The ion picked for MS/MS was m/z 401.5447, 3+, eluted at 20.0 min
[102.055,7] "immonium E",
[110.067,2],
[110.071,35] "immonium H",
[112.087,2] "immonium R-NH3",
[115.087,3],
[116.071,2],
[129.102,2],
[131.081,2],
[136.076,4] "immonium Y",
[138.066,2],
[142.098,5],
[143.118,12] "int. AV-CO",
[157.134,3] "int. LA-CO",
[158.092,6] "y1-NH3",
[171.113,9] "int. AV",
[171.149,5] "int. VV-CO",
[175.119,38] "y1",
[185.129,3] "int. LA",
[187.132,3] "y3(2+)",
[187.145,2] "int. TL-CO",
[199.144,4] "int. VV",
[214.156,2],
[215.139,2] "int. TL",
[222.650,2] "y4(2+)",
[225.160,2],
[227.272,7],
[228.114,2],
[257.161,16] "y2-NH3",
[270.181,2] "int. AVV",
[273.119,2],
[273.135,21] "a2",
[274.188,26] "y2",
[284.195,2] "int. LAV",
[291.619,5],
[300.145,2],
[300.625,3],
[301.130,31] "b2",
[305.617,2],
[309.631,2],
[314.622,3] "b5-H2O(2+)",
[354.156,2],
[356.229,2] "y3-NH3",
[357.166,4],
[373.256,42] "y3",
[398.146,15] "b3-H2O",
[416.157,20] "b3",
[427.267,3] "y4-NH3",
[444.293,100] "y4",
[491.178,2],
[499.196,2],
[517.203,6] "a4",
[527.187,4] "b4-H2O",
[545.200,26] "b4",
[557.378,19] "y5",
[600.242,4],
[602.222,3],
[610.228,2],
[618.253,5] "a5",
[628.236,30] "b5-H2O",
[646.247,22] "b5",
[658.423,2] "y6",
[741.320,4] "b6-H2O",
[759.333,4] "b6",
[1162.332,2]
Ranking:
1. HYDETLAVVR - firm
Modified residues: none | Formula: C53H83N15O17 | Theoretical neutral mass: 1201.6091 Da | Share of listed intensity explained: 89% | Cleavages seen: 8 of 9 | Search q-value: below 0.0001 | Precursor neutral mass: 1201.612 Da

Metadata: Digestion: trypsin. How were the ions fragmented? By HCD.